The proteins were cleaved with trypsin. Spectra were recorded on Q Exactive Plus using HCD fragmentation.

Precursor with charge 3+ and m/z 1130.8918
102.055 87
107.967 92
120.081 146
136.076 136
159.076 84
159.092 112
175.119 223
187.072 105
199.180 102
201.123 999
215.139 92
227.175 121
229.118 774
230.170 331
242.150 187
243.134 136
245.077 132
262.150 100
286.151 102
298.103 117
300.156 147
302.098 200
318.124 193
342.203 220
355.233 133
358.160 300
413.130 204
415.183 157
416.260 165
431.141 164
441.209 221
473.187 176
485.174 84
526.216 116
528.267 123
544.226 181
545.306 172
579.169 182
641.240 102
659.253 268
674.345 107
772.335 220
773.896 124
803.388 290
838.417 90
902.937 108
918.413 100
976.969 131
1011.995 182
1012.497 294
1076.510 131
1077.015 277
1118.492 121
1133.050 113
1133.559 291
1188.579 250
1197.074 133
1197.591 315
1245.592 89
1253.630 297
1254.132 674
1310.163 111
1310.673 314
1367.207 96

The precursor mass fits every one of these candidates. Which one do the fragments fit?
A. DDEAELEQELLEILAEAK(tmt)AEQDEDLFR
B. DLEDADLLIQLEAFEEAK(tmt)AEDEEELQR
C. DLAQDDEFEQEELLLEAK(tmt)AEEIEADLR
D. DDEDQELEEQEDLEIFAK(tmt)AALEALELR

Choice B (DLEDADLLIQLEAFEEAK(tmt)AEDEEELQR). Compare the matched b and y ions: 2 for A, 22 for B, 4 for C and 1 for D.

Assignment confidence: confident, 99%
Assigned peaks: 201.123 -> a2 | 229.118 -> b2 | 1254.132 -> y19^2+ isotope | 230.170 -> tag ion | 1310.673 -> y20^2+ isotope | 358.160 -> b3 | 1253.630 -> y19^2+ | 1012.497 -> y15^2+ isotope | 1133.559 -> y17^2+ isotope | 803.388 -> y6 | 1077.015 -> y16^2+ isotope | 659.253 -> b6 | 1188.579 -> y18-17^2+ | 175.119 -> y1 | 772.335 -> b7 | 342.203 -> int(DLL) | 302.098 -> int(DAD) | 242.150 -> int(IQ) | 1011.995 -> y15^2+ | 544.226 -> b5 | 473.187 -> b4 | 545.306 -> y4 | 416.260 -> y3 | 431.141 -> int(EDAD) | 415.183 -> int(DADL) | 300.156 -> int(ADL) | 120.081 -> immonium F | 243.134 -> int(LE) | 355.233 -> int(LIQ) | 1197.074 -> y18^2+ | 245.077 -> int(ED) | 1076.510 -> y16^2+ | 773.896 -> y11^2+ | 1118.492 -> y9 | 227.175 -> int(LL) | 526.216 -> b5-18 | 1133.050 -> y17^2+ | 1310.163 -> y20^2+ | 902.937 -> y13^2+ | 674.345 -> y5 | 187.072 -> int(DA) | 641.240 -> b6-18 | 286.151 -> y2-17 | 199.180 -> int(LL-28) | 918.413 -> y7 | 215.139 -> int(LE-28) | 838.417 -> y12^2+ | 102.055 -> immonium E | 159.076 -> int(DA-28)